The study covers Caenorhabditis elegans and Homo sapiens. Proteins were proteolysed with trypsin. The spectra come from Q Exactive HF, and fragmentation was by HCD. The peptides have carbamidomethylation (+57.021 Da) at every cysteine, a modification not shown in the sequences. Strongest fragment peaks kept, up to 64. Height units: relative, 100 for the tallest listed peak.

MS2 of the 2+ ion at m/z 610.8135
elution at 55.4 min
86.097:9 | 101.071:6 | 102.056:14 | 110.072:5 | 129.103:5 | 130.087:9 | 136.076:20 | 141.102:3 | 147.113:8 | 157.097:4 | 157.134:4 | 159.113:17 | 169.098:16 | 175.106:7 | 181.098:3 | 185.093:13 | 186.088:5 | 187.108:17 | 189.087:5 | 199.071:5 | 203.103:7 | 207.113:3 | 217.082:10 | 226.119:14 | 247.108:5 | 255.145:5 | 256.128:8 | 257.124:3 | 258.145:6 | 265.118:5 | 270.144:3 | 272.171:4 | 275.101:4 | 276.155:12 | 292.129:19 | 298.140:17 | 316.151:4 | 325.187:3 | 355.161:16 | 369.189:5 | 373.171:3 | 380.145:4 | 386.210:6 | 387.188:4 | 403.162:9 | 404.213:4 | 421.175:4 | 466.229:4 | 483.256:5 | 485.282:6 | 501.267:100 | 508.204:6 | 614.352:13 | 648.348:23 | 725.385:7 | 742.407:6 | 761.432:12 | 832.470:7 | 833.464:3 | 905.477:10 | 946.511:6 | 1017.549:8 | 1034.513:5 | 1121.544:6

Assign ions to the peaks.
y1 +K (147.113), y2 +E (276.155), y3 +Q (404.213), y4 +P (501.267), y5 +I (614.352), y6 +Q (742.407), y7 +Y (905.477), y8 +E (1034.513), y9 +S (1121.544), b2 +VS (187.108), b3 +E (316.151), y1-H2O (129.103), y1-NH3 (130.087), y2-H2O (258.145), y3-H2O (386.210), y3-NH3 (387.188), y4-H2O (483.256), y6-NH3 (725.385), b2-H2O (169.098), b3-H2O (298.140), a2 (159.113), SE-CO internal (189.087), SE-H2O internal (199.071), SE internal (217.082), PQ internal (226.119), YQ internal (292.129), PQE internal (355.161), SEY internal (380.145), EYQ-H2O internal (403.162), EYQ internal (421.175), SEYQ internal (508.204), imm L/I (86.097), imm Q (101.071), imm E (102.056), imm Y (136.076)

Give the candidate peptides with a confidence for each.
1. VSEYQIPQEK, confident, 99%

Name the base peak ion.
mz=501.267; ion=y4; description=the last 4 residues (PQEK), charge 1+

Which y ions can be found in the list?
y1, y2, y3, y4, y5, y6, y7, y8 and y9.

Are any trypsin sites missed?
There are none.